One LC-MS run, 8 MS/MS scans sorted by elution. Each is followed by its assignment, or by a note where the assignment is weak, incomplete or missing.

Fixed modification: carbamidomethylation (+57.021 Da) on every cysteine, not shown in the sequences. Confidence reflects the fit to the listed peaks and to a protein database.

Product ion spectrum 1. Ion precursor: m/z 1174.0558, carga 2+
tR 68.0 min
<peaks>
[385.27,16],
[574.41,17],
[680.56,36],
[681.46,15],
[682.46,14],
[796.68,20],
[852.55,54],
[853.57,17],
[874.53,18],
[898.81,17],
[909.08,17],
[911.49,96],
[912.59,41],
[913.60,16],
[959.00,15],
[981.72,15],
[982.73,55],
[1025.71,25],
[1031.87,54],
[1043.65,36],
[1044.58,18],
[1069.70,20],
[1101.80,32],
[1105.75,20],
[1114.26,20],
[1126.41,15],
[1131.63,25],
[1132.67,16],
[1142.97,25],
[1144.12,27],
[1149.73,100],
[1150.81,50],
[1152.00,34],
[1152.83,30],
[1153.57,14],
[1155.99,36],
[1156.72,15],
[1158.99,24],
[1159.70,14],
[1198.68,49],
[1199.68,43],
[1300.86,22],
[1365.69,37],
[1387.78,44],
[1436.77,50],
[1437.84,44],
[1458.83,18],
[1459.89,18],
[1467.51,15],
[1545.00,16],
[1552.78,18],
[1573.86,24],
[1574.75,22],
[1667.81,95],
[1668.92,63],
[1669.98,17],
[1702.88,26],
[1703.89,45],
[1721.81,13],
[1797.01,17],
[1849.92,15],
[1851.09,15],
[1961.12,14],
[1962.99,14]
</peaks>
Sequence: WVVLFEDASEPTVGDEYLQK + a sodium ion in place of a proton (+21.982 Da) (site open) - probable, 90%
What each peak is:
<peaks>
[385.27,16] <b3>,
[574.41,17] <unassigned>,
[680.56,36] <y5>,
[681.46,15] <y5 isotope>,
[682.46,14] <unassigned>,
[796.68,20] <unassigned>,
[852.55,54] <y7>,
[853.57,17] <y7 isotope>,
[874.53,18] <unassigned>,
[898.81,17] <unassigned>,
[909.08,17] <unassigned>,
[911.49,96] <b7>,
[912.59,41] <b7 isotope>,
[913.60,16] <unassigned>,
[959.00,15] <unassigned>,
[981.72,15] <unassigned>,
[982.73,55] <b8>,
[1025.71,25] <unassigned>,
[1031.87,54] <y18++>,
[1043.65,36] <unassigned>,
[1044.58,18] <unassigned>,
[1069.70,20] <b9>,
[1101.80,32] <unassigned>,
[1105.75,20] <unassigned>,
[1114.26,20] <unassigned>,
[1126.41,15] <unassigned>,
[1131.63,25] <y10-H2O>,
[1132.67,16] <y10-H2O isotope>,
[1142.97,25] <unassigned>,
[1144.12,27] <unassigned>,
[1149.73,100] <y10>,
[1150.81,50] <y10 isotope>,
[1152.00,34] <unassigned>,
[1152.83,30] <unassigned>,
[1153.57,14] <unassigned>,
[1155.99,36] <unassigned>,
[1156.72,15] <unassigned>,
[1158.99,24] <unassigned>,
[1159.70,14] <unassigned>,
[1198.68,49] <b10>,
[1199.68,43] <b10 isotope>,
[1300.86,22] <unassigned>,
[1365.69,37] <y12>,
[1387.78,44] <unassigned>,
[1436.77,50] <y13>,
[1437.84,44] <y13 isotope>,
[1458.83,18] <unassigned>,
[1459.89,18] <unassigned>,
[1467.51,15] <unassigned>,
[1545.00,16] <unassigned>,
[1552.78,18] <b14>,
[1573.86,24] <y14>,
[1574.75,22] <y14 isotope>,
[1667.81,95] <b15>,
[1668.92,63] <b15 isotope>,
[1669.98,17] <unassigned>,
[1702.88,26] <y15>,
[1703.89,45] <unassigned>,
[1721.81,13] <unassigned>,
[1797.01,17] <b16>,
[1849.92,15] <y16>,
[1851.09,15] <y16 isotope>,
[1961.12,14] <unassigned>,
[1962.99,14] <y17>
</peaks>

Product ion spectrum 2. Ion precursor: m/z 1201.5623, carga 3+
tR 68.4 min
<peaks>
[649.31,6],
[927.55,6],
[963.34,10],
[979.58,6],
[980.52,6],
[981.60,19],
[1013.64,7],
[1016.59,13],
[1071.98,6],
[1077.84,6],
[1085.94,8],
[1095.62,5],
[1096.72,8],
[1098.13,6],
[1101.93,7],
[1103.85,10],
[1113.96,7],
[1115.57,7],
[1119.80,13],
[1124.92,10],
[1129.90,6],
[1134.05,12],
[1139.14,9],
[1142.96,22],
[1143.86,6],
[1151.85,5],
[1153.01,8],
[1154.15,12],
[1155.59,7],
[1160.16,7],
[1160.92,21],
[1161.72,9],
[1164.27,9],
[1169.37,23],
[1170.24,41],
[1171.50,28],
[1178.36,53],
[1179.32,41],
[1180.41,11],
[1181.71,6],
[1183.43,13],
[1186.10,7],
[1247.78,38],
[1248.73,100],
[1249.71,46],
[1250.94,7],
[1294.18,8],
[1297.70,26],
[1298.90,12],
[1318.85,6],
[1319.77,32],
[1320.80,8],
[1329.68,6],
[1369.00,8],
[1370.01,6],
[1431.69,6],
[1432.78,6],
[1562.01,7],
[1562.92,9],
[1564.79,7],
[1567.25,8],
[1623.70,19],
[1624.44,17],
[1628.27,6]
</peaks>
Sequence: AYHQWSTAAPSAYDYTEVELAPGIFAN(deam)DAISDK - likely, 65%
What each peak is:
<peaks>
[649.31,6] <unassigned>,
[927.55,6] <b8-H2O>,
[963.34,10] <unassigned>,
[979.58,6] <unassigned>,
[980.52,6] <unassigned>,
[981.60,19] <y9>,
[1013.64,7] <unassigned>,
[1016.59,13] <b9>,
[1071.98,6] <unassigned>,
[1077.84,6] <unassigned>,
[1085.94,8] <unassigned>,
[1095.62,5] <b10-H2O>,
[1096.72,8] <b10-NH3>,
[1098.13,6] <unassigned>,
[1101.93,7] <unassigned>,
[1103.85,10] <unassigned>,
[1113.96,7] <unassigned>,
[1115.57,7] <unassigned>,
[1119.80,13] <unassigned>,
[1124.92,10] <unassigned>,
[1129.90,6] <unassigned>,
[1134.05,12] <unassigned>,
[1139.14,9] <unassigned>,
[1142.96,22] <b20++>,
[1143.86,6] <unassigned>,
[1151.85,5] <y11>,
[1153.01,8] <unassigned>,
[1154.15,12] <unassigned>,
[1155.59,7] <unassigned>,
[1160.16,7] <unassigned>,
[1160.92,21] <unassigned>,
[1161.72,9] <unassigned>,
[1164.27,9] <unassigned>,
[1169.37,23] <b21-H2O++>,
[1170.24,41] <unassigned>,
[1171.50,28] <unassigned>,
[1178.36,53] <b21++>,
[1179.32,41] <unassigned>,
[1180.41,11] <unassigned>,
[1181.71,6] <unassigned>,
[1183.43,13] <unassigned>,
[1186.10,7] <unassigned>,
[1247.78,38] <unassigned>,
[1248.73,100] <y12>,
[1249.71,46] <y12 isotope>,
[1250.94,7] <unassigned>,
[1294.18,8] <y24++>,
[1297.70,26] <unassigned>,
[1298.90,12] <unassigned>,
[1318.85,6] <unassigned>,
[1319.77,32] <y13>,
[1320.80,8] <y13 isotope>,
[1329.68,6] <y25++>,
[1369.00,8] <unassigned>,
[1370.01,6] <unassigned>,
[1431.69,6] <unassigned>,
[1432.78,6] <unassigned>,
[1562.01,7] <y15>,
[1562.92,9] <unassigned>,
[1564.79,7] <unassigned>,
[1567.25,8] <unassigned>,
[1623.70,19] <unassigned>,
[1624.44,17] <unassigned>,
[1628.27,6] <unassigned>
</peaks>

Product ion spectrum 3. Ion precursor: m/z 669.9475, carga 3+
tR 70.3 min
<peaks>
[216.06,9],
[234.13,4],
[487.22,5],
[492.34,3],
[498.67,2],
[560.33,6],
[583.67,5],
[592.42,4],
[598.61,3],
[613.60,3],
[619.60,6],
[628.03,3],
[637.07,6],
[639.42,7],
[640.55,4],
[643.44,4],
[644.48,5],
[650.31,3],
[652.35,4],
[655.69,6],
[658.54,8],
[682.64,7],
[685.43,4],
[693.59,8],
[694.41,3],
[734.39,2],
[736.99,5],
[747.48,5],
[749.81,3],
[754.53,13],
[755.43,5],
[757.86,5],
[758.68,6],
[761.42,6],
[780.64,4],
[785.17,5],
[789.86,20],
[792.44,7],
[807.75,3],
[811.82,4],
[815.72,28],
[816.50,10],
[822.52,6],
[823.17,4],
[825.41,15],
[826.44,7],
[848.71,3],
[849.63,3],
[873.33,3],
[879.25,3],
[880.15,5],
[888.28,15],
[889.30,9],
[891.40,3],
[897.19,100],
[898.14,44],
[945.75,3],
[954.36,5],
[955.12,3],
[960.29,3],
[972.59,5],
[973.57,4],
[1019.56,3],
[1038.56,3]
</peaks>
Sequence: TNYDEPFFFADFEESK with a sodium ion in place of a proton (+21.982 Da); the site is not settled - probable, 90%
What each peak is:
<peaks>
[216.06,9] <b2>,
[234.13,4] <y2>,
[487.22,5] <unassigned>,
[492.34,3] <y4>,
[498.67,2] <unassigned>,
[560.33,6] <y9++>,
[583.67,5] <unassigned>,
[592.42,4] <unassigned>,
[598.61,3] <unassigned>,
[613.60,3] <unassigned>,
[619.60,6] <unassigned>,
[628.03,3] <unassigned>,
[637.07,6] <unassigned>,
[639.42,7] <y5>,
[640.55,4] <unassigned>,
[643.44,4] <unassigned>,
[644.48,5] <unassigned>,
[650.31,3] <unassigned>,
[652.35,4] <unassigned>,
[655.69,6] <unassigned>,
[658.54,8] <unassigned>,
[682.64,7] <unassigned>,
[685.43,4] <unassigned>,
[693.59,8] <unassigned>,
[694.41,3] <unassigned>,
[734.39,2] <unassigned>,
[736.99,5] <unassigned>,
[747.48,5] <unassigned>,
[749.81,3] <unassigned>,
[754.53,13] <y6>,
[755.43,5] <y6 isotope>,
[757.86,5] <y12++>,
[758.68,6] <unassigned>,
[761.42,6] <unassigned>,
[780.64,4] <unassigned>,
[785.17,5] <unassigned>,
[789.86,20] <unassigned>,
[792.44,7] <unassigned>,
[807.75,3] <unassigned>,
[811.82,4] <unassigned>,
[815.72,28] <y13++>,
[816.50,10] <unassigned>,
[822.52,6] <unassigned>,
[823.17,4] <unassigned>,
[825.41,15] <y7>,
[826.44,7] <y7 isotope>,
[848.71,3] <unassigned>,
[849.63,3] <unassigned>,
[873.33,3] <unassigned>,
[879.25,3] <unassigned>,
[880.15,5] <unassigned>,
[888.28,15] <b14++ or y14-H2O++>,
[889.30,9] <unassigned>,
[891.40,3] <unassigned>,
[897.19,100] <y14++>,
[898.14,44] <unassigned>,
[945.75,3] <unassigned>,
[954.36,5] <unassigned>,
[955.12,3] <unassigned>,
[960.29,3] <unassigned>,
[972.59,5] <y8>,
[973.57,4] <unassigned>,
[1019.56,3] <unassigned>,
[1038.56,3] <unassigned>
</peaks>

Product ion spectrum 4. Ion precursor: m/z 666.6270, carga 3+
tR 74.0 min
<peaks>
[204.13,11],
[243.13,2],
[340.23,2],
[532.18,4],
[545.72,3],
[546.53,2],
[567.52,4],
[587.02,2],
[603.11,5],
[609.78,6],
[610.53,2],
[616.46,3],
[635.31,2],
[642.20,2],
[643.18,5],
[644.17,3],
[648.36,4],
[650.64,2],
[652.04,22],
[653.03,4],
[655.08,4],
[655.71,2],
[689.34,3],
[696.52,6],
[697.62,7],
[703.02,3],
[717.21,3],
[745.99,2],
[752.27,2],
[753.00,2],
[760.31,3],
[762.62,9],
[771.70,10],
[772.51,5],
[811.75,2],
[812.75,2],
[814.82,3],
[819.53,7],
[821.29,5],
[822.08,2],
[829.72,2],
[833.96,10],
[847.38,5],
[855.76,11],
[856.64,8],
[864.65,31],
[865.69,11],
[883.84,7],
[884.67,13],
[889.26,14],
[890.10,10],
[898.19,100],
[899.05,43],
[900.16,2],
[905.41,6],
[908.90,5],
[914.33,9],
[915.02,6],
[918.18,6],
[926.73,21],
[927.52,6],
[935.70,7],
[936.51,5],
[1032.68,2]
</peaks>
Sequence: none found

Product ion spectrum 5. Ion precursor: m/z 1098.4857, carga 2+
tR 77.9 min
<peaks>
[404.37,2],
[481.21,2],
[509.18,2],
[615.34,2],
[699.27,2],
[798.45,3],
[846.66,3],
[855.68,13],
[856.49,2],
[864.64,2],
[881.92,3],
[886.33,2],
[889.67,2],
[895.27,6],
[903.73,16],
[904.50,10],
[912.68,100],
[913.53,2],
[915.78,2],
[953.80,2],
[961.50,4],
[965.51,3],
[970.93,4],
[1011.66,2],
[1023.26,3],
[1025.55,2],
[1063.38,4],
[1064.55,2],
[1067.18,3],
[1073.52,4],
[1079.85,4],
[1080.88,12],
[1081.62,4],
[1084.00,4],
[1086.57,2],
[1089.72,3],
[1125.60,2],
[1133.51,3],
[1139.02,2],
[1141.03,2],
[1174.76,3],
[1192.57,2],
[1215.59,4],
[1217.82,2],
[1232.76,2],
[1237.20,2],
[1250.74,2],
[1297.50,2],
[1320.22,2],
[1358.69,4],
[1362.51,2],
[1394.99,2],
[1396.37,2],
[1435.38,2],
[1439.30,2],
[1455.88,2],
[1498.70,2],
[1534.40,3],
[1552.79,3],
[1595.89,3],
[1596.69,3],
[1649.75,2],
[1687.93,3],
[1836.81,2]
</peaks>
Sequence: AWDNPPPFGEFNMFYSVR with a sodium ion in place of a proton (+21.982 Da) (unlocalised) - unlikely, 35%
What each peak is:
<peaks>
[404.37,2] <unassigned>,
[481.21,2] <unassigned>,
[509.18,2] <b4>,
[615.34,2] <unassigned>,
[699.27,2] <unassigned>,
[798.45,3] <unassigned>,
[846.66,3] <unassigned>,
[855.68,13] <unassigned>,
[856.49,2] <unassigned>,
[864.64,2] <unassigned>,
[881.92,3] <unassigned>,
[886.33,2] <unassigned>,
[889.67,2] <unassigned>,
[895.27,6] <unassigned>,
[903.73,16] <unassigned>,
[904.50,10] <unassigned>,
[912.68,100] <unassigned>,
[913.53,2] <unassigned>,
[915.78,2] <unassigned>,
[953.80,2] <unassigned>,
[961.50,4] <unassigned>,
[965.51,3] <unassigned>,
[970.93,4] <unassigned>,
[1011.66,2] <unassigned>,
[1023.26,3] <unassigned>,
[1025.55,2] <unassigned>,
[1063.38,4] <y8>,
[1064.55,2] <y8 isotope>,
[1067.18,3] <unassigned>,
[1073.52,4] <unassigned>,
[1079.85,4] <unassigned>,
[1080.88,12] <unassigned>,
[1081.62,4] <unassigned>,
[1084.00,4] <unassigned>,
[1086.57,2] <unassigned>,
[1089.72,3] <precursor-H2O++>,
[1125.60,2] <unassigned>,
[1133.51,3] <b10>,
[1139.02,2] <unassigned>,
[1141.03,2] <unassigned>,
[1174.76,3] <unassigned>,
[1192.57,2] <unassigned>,
[1215.59,4] <unassigned>,
[1217.82,2] <unassigned>,
[1232.76,2] <unassigned>,
[1237.20,2] <unassigned>,
[1250.74,2] <unassigned>,
[1297.50,2] <unassigned>,
[1320.22,2] <unassigned>,
[1358.69,4] <unassigned>,
[1362.51,2] <unassigned>,
[1394.99,2] <unassigned>,
[1396.37,2] <unassigned>,
[1435.38,2] <unassigned>,
[1439.30,2] <unassigned>,
[1455.88,2] <unassigned>,
[1498.70,2] <unassigned>,
[1534.40,3] <unassigned>,
[1552.79,3] <unassigned>,
[1595.89,3] <unassigned>,
[1596.69,3] <unassigned>,
[1649.75,2] <unassigned>,
[1687.93,3] <y14>,
[1836.81,2] <unassigned>
</peaks>

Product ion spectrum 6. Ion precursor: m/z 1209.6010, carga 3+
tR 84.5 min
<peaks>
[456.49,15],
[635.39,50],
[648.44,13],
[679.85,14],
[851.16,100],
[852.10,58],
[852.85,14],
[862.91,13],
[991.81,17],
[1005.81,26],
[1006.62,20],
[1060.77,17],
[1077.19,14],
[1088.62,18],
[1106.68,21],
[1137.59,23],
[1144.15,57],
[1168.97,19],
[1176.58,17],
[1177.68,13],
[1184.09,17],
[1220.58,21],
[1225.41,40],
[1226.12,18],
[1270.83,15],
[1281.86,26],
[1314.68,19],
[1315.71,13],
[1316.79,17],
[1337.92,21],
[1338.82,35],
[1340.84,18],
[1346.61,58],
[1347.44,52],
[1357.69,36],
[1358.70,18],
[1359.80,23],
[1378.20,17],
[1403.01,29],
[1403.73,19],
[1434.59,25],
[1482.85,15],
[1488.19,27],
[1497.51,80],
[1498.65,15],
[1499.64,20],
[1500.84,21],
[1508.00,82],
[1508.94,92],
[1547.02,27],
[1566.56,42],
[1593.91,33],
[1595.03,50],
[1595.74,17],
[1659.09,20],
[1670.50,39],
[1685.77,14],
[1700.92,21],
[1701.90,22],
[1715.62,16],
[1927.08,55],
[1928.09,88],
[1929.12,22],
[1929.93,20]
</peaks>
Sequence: VVLEGDPLIELPVTGAEGDPFVHCGEILLMDNR + a sodium ion in place of a proton (+21.982 Da) (site open) - possible, 40%
What each peak is:
<peaks>
[456.49,15] <unassigned>,
[635.39,50] <unassigned>,
[648.44,13] <y5>,
[679.85,14] <unassigned>,
[851.16,100] <y14++>,
[852.10,58] <unassigned>,
[852.85,14] <unassigned>,
[862.91,13] <unassigned>,
[991.81,17] <unassigned>,
[1005.81,26] <y27+++>,
[1006.62,20] <unassigned>,
[1060.77,17] <y9>,
[1077.19,14] <unassigned>,
[1088.62,18] <unassigned>,
[1106.68,21] <unassigned>,
[1137.59,23] <unassigned>,
[1144.15,57] <unassigned>,
[1168.97,19] <unassigned>,
[1176.58,17] <y21++ or y32+++>,
[1177.68,13] <unassigned>,
[1184.09,17] <unassigned>,
[1220.58,21] <y10>,
[1225.41,40] <y22++>,
[1226.12,18] <unassigned>,
[1270.83,15] <unassigned>,
[1281.86,26] <y23++>,
[1314.68,19] <unassigned>,
[1315.71,13] <unassigned>,
[1316.79,17] <unassigned>,
[1337.92,21] <unassigned>,
[1338.82,35] <unassigned>,
[1340.84,18] <unassigned>,
[1346.61,58] <y24++>,
[1347.44,52] <unassigned>,
[1357.69,36] <y11>,
[1358.70,18] <y11 isotope>,
[1359.80,23] <unassigned>,
[1378.20,17] <unassigned>,
[1403.01,29] <y25++>,
[1403.73,19] <unassigned>,
[1434.59,25] <unassigned>,
[1482.85,15] <unassigned>,
[1488.19,27] <unassigned>,
[1497.51,80] <unassigned>,
[1498.65,15] <unassigned>,
[1499.64,20] <unassigned>,
[1500.84,21] <unassigned>,
[1508.00,82] <y27++>,
[1508.94,92] <unassigned>,
[1547.02,27] <b29++>,
[1566.56,42] <unassigned>,
[1593.91,33] <y29++>,
[1595.03,50] <unassigned>,
[1595.74,17] <unassigned>,
[1659.09,20] <unassigned>,
[1670.50,39] <unassigned>,
[1685.77,14] <unassigned>,
[1700.92,21] <y14>,
[1701.90,22] <y14 isotope>,
[1715.62,16] <unassigned>,
[1927.08,55] <b19>,
[1928.09,88] <unassigned>,
[1929.12,22] <unassigned>,
[1929.93,20] <unassigned>
</peaks>

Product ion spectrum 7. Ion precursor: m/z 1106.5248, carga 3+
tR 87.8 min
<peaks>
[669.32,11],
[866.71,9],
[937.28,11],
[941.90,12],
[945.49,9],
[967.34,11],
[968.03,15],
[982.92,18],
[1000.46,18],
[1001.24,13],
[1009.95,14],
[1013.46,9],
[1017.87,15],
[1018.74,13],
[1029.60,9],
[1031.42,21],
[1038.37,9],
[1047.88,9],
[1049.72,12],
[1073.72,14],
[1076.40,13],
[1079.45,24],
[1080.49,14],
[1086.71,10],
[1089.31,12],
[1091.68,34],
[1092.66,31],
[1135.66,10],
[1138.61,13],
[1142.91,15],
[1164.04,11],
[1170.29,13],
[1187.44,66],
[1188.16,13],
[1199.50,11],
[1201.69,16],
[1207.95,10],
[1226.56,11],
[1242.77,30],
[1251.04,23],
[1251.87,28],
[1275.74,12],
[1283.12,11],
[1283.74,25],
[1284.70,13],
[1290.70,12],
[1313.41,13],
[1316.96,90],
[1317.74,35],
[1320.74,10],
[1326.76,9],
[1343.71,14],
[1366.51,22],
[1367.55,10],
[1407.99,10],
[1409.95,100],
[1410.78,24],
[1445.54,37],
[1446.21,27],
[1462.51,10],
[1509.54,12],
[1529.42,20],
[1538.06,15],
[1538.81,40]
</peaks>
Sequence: WNQASVMQPETLLDLSQAGFYEGAANMVPK and a sodium ion in place of a proton (+21.982 Da), position not fixed by the fragments - possible, 40%
What each peak is:
<peaks>
[669.32,11] <b6-NH3>,
[866.71,9] <unassigned>,
[937.28,11] <unassigned>,
[941.90,12] <unassigned>,
[945.49,9] <b8>,
[967.34,11] <y18++>,
[968.03,15] <unassigned>,
[982.92,18] <unassigned>,
[1000.46,18] <unassigned>,
[1001.24,13] <unassigned>,
[1009.95,14] <unassigned>,
[1013.46,9] <unassigned>,
[1017.87,15] <unassigned>,
[1018.74,13] <unassigned>,
[1029.60,9] <unassigned>,
[1031.42,21] <unassigned>,
[1038.37,9] <unassigned>,
[1047.88,9] <unassigned>,
[1049.72,12] <unassigned>,
[1073.72,14] <unassigned>,
[1076.40,13] <unassigned>,
[1079.45,24] <y10>,
[1080.49,14] <y10 isotope>,
[1086.71,10] <unassigned>,
[1089.31,12] <unassigned>,
[1091.68,34] <unassigned>,
[1092.66,31] <unassigned>,
[1135.66,10] <unassigned>,
[1138.61,13] <y21++>,
[1142.91,15] <unassigned>,
[1164.04,11] <unassigned>,
[1170.29,13] <unassigned>,
[1187.44,66] <y22++>,
[1188.16,13] <unassigned>,
[1199.50,11] <unassigned>,
[1201.69,16] <b21++>,
[1207.95,10] <unassigned>,
[1226.56,11] <y11>,
[1242.77,30] <unassigned>,
[1251.04,23] <y23++>,
[1251.87,28] <unassigned>,
[1275.74,12] <unassigned>,
[1283.12,11] <unassigned>,
[1283.74,25] <y12>,
[1284.70,13] <y12 isotope>,
[1290.70,12] <unassigned>,
[1313.41,13] <unassigned>,
[1316.96,90] <y24++>,
[1317.74,35] <unassigned>,
[1320.74,10] <unassigned>,
[1326.76,9] <unassigned>,
[1343.71,14] <unassigned>,
[1366.51,22] <y25++>,
[1367.55,10] <unassigned>,
[1407.99,10] <unassigned>,
[1409.95,100] <y26++>,
[1410.78,24] <unassigned>,
[1445.54,37] <y27++>,
[1446.21,27] <unassigned>,
[1462.51,10] <unassigned>,
[1509.54,12] <y28++>,
[1529.42,20] <unassigned>,
[1538.06,15] <unassigned>,
[1538.81,40] <unassigned>
</peaks>

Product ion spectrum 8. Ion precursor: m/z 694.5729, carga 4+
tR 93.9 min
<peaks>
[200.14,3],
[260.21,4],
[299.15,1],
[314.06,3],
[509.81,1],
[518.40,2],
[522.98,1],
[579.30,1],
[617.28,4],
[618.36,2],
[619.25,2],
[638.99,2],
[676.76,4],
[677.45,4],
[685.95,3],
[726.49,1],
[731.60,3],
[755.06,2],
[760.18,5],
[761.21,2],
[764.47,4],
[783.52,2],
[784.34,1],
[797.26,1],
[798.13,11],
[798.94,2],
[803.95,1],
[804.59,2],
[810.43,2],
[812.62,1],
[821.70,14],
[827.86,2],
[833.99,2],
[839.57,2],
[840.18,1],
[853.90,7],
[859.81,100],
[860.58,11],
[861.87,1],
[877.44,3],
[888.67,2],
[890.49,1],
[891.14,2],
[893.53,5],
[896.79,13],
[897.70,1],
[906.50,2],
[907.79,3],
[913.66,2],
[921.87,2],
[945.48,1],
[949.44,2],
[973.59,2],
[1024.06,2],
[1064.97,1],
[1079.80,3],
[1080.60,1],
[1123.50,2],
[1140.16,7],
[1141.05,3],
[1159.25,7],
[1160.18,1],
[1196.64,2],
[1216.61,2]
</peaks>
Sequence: AQNALSASAEILTQEGMEEFVEELK plus a calcium ion in place of two protons (+37.947 Da), site not determined - possible, 40%
What each peak is:
<peaks>
[200.14,3] <b2>,
[260.21,4] <y2>,
[299.15,1] <unassigned>,
[314.06,3] <b3>,
[509.81,1] <unassigned>,
[518.40,2] <y4>,
[522.98,1] <unassigned>,
[579.30,1] <unassigned>,
[617.28,4] <y5>,
[618.36,2] <unassigned>,
[619.25,2] <unassigned>,
[638.99,2] <unassigned>,
[676.76,4] <unassigned>,
[677.45,4] <unassigned>,
[685.95,3] <unassigned>,
[726.49,1] <unassigned>,
[731.60,3] <unassigned>,
[755.06,2] <unassigned>,
[760.18,5] <unassigned>,
[761.21,2] <unassigned>,
[764.47,4] <y6>,
[783.52,2] <unassigned>,
[784.34,1] <unassigned>,
[797.26,1] <unassigned>,
[798.13,11] <unassigned>,
[798.94,2] <unassigned>,
[803.95,1] <unassigned>,
[804.59,2] <unassigned>,
[810.43,2] <unassigned>,
[812.62,1] <unassigned>,
[821.70,14] <unassigned>,
[827.86,2] <unassigned>,
[833.99,2] <unassigned>,
[839.57,2] <unassigned>,
[840.18,1] <unassigned>,
[853.90,7] <unassigned>,
[859.81,100] <unassigned>,
[860.58,11] <unassigned>,
[861.87,1] <unassigned>,
[877.44,3] <unassigned>,
[888.67,2] <unassigned>,
[890.49,1] <unassigned>,
[891.14,2] <unassigned>,
[893.53,5] <y7>,
[896.79,13] <unassigned>,
[897.70,1] <unassigned>,
[906.50,2] <unassigned>,
[907.79,3] <unassigned>,
[913.66,2] <unassigned>,
[921.87,2] <unassigned>,
[945.48,1] <unassigned>,
[949.44,2] <unassigned>,
[973.59,2] <unassigned>,
[1024.06,2] <unassigned>,
[1064.97,1] <unassigned>,
[1079.80,3] <unassigned>,
[1080.60,1] <unassigned>,
[1123.50,2] <unassigned>,
[1140.16,7] <unassigned>,
[1141.05,3] <unassigned>,
[1159.25,7] <unassigned>,
[1160.18,1] <unassigned>,
[1196.64,2] <unassigned>,
[1216.61,2] <unassigned>
</peaks>

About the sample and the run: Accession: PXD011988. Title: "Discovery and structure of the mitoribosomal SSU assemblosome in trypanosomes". Sample species: Trypanosoma brucei brucei TREU927. Affinity-purified small subunit assembly intermediate of the Trypanosoma brucei mitochondrial ribosome was analysed by LC-MS/MS to inventory mitoribosomal proteins and maturation factors. The inventory supported a cryo-EM structure. No comparison groups are designed. Reduction (TCEP), alkylation (iodoacetamide), Lys-C and trypsin digestion, Sep-Pak tC18 cleanup; LC-MS/MS on LTQ Orbitrap Elite, 120,000 resolution MS1, ion trap fragmentation. Experimental condition: strain: TREU927; material: affinity-purified mitoribosomal small subunit assembly intermediate. The sample was digested using trypsin. The experiment used LTQ Orbitrap Elite as its mass spectrometer. Expect fragment mass errors of up to 0.5 m/z.